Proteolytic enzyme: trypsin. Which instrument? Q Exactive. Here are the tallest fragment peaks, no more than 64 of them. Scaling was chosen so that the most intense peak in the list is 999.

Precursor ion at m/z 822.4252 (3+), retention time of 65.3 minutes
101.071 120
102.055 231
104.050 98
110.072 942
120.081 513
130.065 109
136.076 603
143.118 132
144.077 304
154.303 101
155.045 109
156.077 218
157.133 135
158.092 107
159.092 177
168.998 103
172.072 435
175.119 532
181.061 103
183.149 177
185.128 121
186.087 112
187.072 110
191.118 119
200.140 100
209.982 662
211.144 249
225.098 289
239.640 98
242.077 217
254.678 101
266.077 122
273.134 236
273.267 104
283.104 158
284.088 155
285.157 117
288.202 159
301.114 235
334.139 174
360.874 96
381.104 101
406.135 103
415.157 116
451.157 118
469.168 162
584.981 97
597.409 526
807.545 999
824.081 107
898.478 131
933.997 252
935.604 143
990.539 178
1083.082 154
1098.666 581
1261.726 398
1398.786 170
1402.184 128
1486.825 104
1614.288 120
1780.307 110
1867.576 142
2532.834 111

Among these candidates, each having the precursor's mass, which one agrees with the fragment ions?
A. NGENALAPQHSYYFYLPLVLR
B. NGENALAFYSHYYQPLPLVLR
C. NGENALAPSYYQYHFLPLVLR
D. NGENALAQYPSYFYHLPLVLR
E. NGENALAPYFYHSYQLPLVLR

B

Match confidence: 0.99
Peak identities: y7 (807.55); imm. H (110.07); imm. Y (136.08); y9 (1098.67); y1 (175.12); y5 (597.41); imm. F (120.08); b2 (172.07); y10 (1261.73); a2 (144.08); internal-SH (225.10); y15^2 (934.00); internal-PL (211.14); b3 (301.11); imm. E (102.06); y16^2 (990.54); internal-PL-28 (183.15); y11 (1398.79); b5-17 (469.17); y2 (288.20); b3-18 (283.10); b3-17 (284.09); y18^2 (1083.08); y8 (935.60); internal-AL-28 (157.13); y14^2 (898.48); internal-AL (185.13); imm. Q (101.07); b4 (415.16); internal-NA (186.09); internal-GE (187.07); b2-17 (155.05); y1-17 (158.09)